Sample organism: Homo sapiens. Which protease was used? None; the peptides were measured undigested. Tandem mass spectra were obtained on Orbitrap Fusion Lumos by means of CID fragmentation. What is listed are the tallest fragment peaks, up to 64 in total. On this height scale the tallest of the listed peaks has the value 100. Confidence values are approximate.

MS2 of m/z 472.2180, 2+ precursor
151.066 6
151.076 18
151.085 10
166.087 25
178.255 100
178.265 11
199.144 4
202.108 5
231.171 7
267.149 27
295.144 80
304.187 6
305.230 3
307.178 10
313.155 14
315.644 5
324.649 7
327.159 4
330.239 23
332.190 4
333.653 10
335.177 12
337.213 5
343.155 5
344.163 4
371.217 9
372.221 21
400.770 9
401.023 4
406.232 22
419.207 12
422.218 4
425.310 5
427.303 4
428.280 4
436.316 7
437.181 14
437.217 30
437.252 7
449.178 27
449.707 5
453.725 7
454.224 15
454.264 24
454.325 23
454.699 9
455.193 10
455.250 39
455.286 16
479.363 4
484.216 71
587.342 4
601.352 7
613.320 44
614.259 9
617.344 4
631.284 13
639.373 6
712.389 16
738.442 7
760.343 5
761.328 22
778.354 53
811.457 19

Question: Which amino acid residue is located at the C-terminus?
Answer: F = phenylalanine.

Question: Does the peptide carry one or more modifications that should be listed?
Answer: Negative.

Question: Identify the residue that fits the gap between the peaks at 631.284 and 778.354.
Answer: The match is phenylalanine (F): gap 147.070, residue mass 147.068.

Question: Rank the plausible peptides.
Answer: ASGPGNFFF
ID confidence: very strong

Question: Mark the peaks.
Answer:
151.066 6 ?
151.076 18 ?
151.085 10 ?
166.087 25 y1
178.255 100 ?
178.265 11 ?
199.144 4 ?
202.108 5 ?
231.171 7 ?
267.149 27 ?
295.144 80 b4-H2O
304.187 6 ?
305.230 3 ?
307.178 10 ?
313.155 14 ?
315.644 5 ?
324.649 7 ?
327.159 4 ?
330.239 23 ?
332.190 4 ?
333.653 10 ?
335.177 12 ?
337.213 5 ?
343.155 5 ?
344.163 4 ?
371.217 9 ?
372.221 21 ?
400.770 9 ?
401.023 4 ?
406.232 22 ?
419.207 12 ?
422.218 4 ?
425.310 5 ?
427.303 4 ?
428.280 4 ?
436.316 7 ?
437.181 14 ?
437.217 30 ?
437.252 7 ?
449.178 27 ?
449.707 5 ?
453.725 7 ?
454.224 15 ?
454.264 24 ?
454.325 23 ?
454.699 9 ?
455.193 10 ?
455.250 39 ?
455.286 16 ?
479.363 4 ?
484.216 71 b6
587.342 4 ?
601.352 7 ?
613.320 44 ?
614.259 9 b7-NH3
617.344 4 ?
631.284 13 b7
639.373 6 ?
712.389 16 ?
738.442 7 ?
760.343 5 b8-H2O
761.328 22 b8-NH3
778.354 53 b8
811.457 19 ?
Probably co-isolated: SESPIVVVL (2+, m/z 471.78): 231.171 y2, 330.239 y3, 613.320 b6, 712.389 b7, 811.457 b8